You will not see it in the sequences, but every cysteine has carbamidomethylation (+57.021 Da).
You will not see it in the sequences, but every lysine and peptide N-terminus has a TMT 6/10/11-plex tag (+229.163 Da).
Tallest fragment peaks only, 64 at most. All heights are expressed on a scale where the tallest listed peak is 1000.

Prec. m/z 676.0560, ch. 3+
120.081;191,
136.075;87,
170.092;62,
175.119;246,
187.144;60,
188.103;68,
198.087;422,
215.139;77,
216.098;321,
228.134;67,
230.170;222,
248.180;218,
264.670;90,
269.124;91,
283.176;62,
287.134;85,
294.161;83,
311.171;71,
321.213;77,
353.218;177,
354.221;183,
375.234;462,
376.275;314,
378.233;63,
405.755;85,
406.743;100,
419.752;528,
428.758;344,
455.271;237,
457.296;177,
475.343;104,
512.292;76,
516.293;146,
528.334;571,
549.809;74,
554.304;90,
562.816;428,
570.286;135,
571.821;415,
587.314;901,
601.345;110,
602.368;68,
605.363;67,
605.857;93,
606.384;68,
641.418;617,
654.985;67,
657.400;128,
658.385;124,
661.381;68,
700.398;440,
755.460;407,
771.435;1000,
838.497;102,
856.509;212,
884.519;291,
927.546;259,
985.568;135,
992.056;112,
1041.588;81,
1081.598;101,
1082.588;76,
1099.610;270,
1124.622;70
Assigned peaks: [(771.44, "y7"), (587.31, "y5"), (641.42, "b4"), (528.33, "b3"), (375.23, "y3"), (700.40, "y6"), (198.09, "internal NT-18"), (755.46, "b5"), (216.10, "internal NT"), (884.52, "y8"), (1099.61, "y10"), (927.55, "b7"), (175.12, "y1"), (230.17, "cleaved tag"), (856.51, "b6"), (457.30, "b2"), (985.57, "y9"), (570.29, "y5-17"), (838.50, "b6-18"), (1081.60, "y10-18"), (269.12, "internal NTA-18"), (287.13, "internal NTA"), (294.16, "y5^2"), (1041.59, "b8"), (215.14, "internal TL"), (1082.59, "y10-17"), (1124.62, "b9-18"), (188.10, "internal NT-28"), (228.13, "internal LN"), (187.14, "internal TL-28")]
Likeliest peptide: NLALNTANTLALPDSLR [99%]
Chemical formula: C85[13C]4H153N24[15N]O28
Order taken from the database: N1-L2, P13-D14, S15-L16

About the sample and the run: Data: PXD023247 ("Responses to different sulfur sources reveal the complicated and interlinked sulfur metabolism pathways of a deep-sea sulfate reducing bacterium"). The origin of the sample is Oceanidesulfovibrio marinus. The sample: run type: fraction series; strain: CS1; material: cells. The sample was digested using trypsin. Acquisition details: instrument Q Exactive Plus, fragmentation HCD.